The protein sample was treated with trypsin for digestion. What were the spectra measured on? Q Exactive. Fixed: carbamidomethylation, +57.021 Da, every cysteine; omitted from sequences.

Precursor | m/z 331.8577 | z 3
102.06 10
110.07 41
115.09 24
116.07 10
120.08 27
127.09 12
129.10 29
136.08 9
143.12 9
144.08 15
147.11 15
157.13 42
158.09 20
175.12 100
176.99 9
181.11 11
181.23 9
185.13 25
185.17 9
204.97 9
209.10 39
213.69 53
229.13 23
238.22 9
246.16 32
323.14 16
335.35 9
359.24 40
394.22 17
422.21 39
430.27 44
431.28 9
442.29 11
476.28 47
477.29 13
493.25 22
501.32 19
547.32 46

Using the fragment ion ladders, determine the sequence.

For the precursor at m/z 331.8577 in charge state 3+, the neutral mass is 992.551 Da.

The y ladder begins at 19.018 (water plus a proton) and is read from the C-terminus:
y1 175.12: +156.10 = R
y2 246.16: +71.04 = A
y3 359.24: +113.08 = L/I
y4 430.27: +71.03 = A
y5 501.32: +71.05 = A
Last y ion to MH+: 492.24 = an unresolved gap

The b series is read from the N-terminus and starts from a proton (1.007):
b2 209.10: +208.09 = a gap, perhaps A + H
b 323.14: +114.04 = a gap consistent with N, or G + G
b 422.21: +99.07 = V
b 493.25: +71.04 = A

Partial sequence: <gap 208.09><gap 114.04>VAAALAR. L is written for L/I.

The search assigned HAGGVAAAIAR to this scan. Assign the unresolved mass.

HA weighs 208.096, for the gap of 208.09.
GG weighs 114.043, for the gap of 114.04.
The peptide's calculated mass is 992.552 Da.

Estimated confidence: very strong
What each peak is:
110.07,immonium H
157.13,internal AI-CO
158.09,y1-NH3
175.12,y1
181.11,a2
185.13,internal AI
209.10,b2
229.13,y2-NH3
246.16,y2
323.14,b4
359.24,y3
394.22,a5
422.21,b5
430.27,y4
493.25,b6
501.32,y5